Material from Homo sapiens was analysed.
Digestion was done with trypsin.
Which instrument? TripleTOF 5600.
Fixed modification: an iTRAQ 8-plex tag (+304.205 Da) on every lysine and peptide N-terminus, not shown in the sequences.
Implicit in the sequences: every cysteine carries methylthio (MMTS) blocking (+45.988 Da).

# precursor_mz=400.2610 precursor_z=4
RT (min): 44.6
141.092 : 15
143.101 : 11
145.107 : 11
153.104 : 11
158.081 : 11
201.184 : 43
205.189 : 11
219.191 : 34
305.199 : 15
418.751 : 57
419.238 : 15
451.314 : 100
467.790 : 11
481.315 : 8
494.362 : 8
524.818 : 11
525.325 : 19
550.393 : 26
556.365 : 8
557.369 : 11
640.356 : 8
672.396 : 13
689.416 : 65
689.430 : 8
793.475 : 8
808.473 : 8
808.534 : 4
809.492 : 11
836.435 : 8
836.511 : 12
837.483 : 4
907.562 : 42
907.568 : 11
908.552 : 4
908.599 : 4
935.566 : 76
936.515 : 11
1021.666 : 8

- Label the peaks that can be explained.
  418.751 -> b_4²⁺, 451.314 -> y_1, 524.818 -> b_6²⁺, 550.393 -> y_2, 557.369 -> b_2-NH3, 672.396 -> b_3-NH3, 689.430 -> b_3, 907.568 -> a_5, 935.566 -> b_5

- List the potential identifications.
  1. LRDFVLVK, 99%

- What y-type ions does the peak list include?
  y1 and y2.

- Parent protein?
  Histone acetyltransferase type B catalytic subunit (HAT1, O14929), residues 285 to 292.

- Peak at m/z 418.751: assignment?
  That's b_4²⁺ at m/z 418.751, in other words the first 4 residues (LRDF), charge 2+.